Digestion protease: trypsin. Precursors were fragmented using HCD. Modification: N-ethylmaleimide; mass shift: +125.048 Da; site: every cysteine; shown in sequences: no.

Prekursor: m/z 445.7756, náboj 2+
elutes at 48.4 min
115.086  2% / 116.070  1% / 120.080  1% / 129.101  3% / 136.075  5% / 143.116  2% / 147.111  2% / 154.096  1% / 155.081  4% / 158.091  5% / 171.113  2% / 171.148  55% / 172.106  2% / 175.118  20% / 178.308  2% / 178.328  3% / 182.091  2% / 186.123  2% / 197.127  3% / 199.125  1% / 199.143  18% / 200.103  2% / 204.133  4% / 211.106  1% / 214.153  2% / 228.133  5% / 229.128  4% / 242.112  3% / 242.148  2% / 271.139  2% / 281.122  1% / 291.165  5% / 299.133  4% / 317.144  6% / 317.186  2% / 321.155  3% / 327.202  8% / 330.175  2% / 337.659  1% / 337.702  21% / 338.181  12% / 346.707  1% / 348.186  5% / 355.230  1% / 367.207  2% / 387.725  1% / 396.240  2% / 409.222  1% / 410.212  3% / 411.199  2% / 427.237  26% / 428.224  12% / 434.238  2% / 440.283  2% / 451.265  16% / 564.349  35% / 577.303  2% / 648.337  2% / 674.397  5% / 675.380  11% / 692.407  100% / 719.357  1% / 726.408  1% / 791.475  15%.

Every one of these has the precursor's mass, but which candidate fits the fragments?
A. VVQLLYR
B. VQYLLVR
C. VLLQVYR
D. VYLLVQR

Answer: A

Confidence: confident
Assigned peaks:
136.075 → imm. Y
158.091 → y1-NH3
171.148 → a2
175.118 → y1
199.143 → b2
214.153 → internal QL-CO
228.133 → internal VQ
242.148 → internal QL
321.155 → y2-NH3
327.202 → b3
338.181 → y2
346.707 → y5²⁺
355.230 → internal QLL
387.725 → y6-NH3²⁺
396.240 → y6²⁺
434.238 → y3-NH3
440.283 → b4
451.265 → y3
564.349 → y4
675.380 → y5-NH3
692.407 → y5
791.475 → y6